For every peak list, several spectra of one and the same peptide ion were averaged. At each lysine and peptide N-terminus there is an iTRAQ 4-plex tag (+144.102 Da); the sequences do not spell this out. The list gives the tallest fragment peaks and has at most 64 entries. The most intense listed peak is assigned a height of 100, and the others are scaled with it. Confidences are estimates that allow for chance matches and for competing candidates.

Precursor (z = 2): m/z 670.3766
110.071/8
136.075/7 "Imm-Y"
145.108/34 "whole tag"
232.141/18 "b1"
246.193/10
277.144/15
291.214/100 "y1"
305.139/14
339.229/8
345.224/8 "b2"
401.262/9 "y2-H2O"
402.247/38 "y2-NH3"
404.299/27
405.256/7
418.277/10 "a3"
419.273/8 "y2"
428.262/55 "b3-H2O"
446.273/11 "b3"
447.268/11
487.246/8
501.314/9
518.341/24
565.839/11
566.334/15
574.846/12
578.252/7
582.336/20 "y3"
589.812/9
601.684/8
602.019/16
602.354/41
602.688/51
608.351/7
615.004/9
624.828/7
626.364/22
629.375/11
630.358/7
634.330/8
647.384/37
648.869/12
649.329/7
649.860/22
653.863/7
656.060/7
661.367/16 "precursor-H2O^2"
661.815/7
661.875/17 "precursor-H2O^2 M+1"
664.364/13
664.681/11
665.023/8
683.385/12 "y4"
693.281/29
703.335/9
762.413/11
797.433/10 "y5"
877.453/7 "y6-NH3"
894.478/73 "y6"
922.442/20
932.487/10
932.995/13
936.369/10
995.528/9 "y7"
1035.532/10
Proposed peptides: {"SLTPNTYQK": "99%"}
Calculated mass: 1338.7387 Da; Bond coverage: 8 of 8; Residues whose order the peaks leave open: none

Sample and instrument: This sample is of Plasmodium falciparum origin. Fragmentation by HCD.